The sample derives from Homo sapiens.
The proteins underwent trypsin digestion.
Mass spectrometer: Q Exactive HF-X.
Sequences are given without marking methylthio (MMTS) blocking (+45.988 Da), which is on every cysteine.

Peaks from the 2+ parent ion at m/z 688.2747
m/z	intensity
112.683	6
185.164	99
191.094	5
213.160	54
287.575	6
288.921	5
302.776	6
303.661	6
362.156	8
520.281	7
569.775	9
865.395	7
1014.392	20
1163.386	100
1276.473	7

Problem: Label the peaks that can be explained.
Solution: 185.164 (a2), 213.160 (b2), 362.156 (b3), 520.281 (y4), 865.395 (y7), 1014.392 (y8), 1163.386 (y9), 1276.473 (y10)

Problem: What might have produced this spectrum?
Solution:
#1 VICCTEDMLEK: confident, 99%